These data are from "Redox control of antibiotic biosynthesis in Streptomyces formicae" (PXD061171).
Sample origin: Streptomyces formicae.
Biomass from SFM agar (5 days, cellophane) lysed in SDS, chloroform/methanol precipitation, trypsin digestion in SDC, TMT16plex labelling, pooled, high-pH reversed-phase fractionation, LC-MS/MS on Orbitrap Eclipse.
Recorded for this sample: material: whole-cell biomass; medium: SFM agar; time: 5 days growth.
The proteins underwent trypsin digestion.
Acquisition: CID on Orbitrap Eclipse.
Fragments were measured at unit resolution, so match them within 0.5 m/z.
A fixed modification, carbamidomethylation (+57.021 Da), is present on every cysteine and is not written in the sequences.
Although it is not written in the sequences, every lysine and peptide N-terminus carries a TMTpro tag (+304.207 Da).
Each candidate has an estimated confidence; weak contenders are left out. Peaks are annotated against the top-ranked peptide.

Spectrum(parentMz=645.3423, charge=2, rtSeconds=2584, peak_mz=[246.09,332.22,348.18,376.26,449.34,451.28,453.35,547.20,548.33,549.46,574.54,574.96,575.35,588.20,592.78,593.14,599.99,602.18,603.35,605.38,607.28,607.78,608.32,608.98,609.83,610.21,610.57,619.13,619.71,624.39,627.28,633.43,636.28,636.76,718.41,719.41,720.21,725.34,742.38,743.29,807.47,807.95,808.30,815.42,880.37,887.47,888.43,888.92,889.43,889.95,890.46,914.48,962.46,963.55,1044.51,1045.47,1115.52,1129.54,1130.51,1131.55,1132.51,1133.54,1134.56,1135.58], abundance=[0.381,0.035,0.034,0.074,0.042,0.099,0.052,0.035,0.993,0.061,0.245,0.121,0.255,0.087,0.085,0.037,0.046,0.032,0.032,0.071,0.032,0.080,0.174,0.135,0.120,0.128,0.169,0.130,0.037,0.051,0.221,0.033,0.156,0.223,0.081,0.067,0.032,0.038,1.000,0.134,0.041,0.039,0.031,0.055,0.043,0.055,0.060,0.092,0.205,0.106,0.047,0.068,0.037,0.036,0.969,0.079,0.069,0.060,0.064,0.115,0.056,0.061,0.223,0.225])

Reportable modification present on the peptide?
No, nothing to report.

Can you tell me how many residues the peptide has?
The peptide has 10 residues.

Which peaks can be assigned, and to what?
y2 +AR at 246.09; y5 +LND at 588.20; y7 +GP at 742.38; y9 +GD at 914.48; b1 +A at 376.26; b3 +GD at 548.33; b4 +G at 605.38; b6 +PL at 815.42; b8 +ND at 1044.51; b9 +A at 1115.52; y7-NH3 at 725.34; a1 at 348.18; precursor-H2O^2 at 636.28; b3 iso1 at 549.46; y7 iso1 at 743.29; b8 iso1 at 1045.47

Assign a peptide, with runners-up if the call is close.
AGDGPLNDAR
Probability correct: 99%

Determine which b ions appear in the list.
b1, b3, b4, b6, b8 and b9.

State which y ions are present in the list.
y2, y5, y7 and y9.

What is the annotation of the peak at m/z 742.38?
Identity of m/z 742.38: y7 - the last 7 residues (GPLNDAR), charge 1+.